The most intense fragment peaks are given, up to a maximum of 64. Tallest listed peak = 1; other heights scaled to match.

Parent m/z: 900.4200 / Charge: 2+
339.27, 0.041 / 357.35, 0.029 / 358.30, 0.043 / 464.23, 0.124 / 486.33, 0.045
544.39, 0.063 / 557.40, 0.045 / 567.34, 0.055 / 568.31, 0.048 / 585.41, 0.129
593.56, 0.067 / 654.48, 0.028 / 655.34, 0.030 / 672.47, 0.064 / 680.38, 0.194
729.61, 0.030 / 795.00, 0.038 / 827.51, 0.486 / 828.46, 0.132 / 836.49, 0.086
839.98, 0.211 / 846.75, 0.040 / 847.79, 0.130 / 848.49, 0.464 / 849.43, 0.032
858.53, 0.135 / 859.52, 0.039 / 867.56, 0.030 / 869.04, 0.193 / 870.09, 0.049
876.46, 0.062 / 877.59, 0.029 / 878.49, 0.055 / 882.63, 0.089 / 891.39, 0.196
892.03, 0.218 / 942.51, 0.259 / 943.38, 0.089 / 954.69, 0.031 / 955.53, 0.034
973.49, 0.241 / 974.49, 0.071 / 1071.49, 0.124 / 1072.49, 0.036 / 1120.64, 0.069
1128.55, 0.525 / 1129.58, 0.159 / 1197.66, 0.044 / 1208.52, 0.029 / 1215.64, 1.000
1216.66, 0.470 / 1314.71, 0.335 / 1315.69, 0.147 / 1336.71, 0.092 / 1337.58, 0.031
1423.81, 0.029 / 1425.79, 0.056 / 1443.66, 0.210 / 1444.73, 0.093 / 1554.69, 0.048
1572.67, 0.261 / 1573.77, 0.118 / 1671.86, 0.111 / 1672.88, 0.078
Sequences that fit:
1. KVEEVSGEDFSESTTR (99%)
Modifications: none | Molecular formula: C74H118N20O32 | Error: +1.9 ppm | Neutral mass: 1798.825 Da
Ion assignments: [(339.27, "b3-18"), (357.35, "b3"), (464.23, "y4"), (486.33, "b4"), (557.40, "a5"), (567.34, "b5-18"), (585.41, "b5"), (593.56, "y5"), (654.48, "b6-18"), (655.34, "b6-17"), (672.47, "b6"), (680.38, "y6"), (729.61, "b7"), (827.51, "y7"), (828.46, "y7+i"), (836.49, "y15(2+)"), (858.53, "b8"), (859.52, "b8+i"), (891.39, "prec-18(2+)"), (942.51, "y8"), (943.38, "y8+i"), (955.53, "b9-18"), (973.49, "b9"), (974.49, "b9+i"), (1071.49, "y9"), (1072.49, "y9+i"), (1120.64, "b10"), (1128.55, "y10"), (1129.58, "y10+i"), (1197.66, "y11-18"), (1215.64, "y11"), (1216.66, "y11+i"), (1314.71, "y12"), (1315.69, "y12+i"), (1336.71, "b12"), (1337.58, "b12+i"), (1423.81, "b13"), (1425.79, "y13-18"), (1443.66, "y13"), (1444.73, "y13+i"), (1554.69, "y14-18"), (1572.67, "y14"), (1573.77, "y14+i"), (1671.86, "y15"), (1672.88, "y15+i")]

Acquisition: Taxonomy: Eubacterium limosum. Protease for the digest: trypsin. What were the spectra measured on? Orbitrap Fusion. Fragment masses are of low resolution, good to about 0.5 m/z.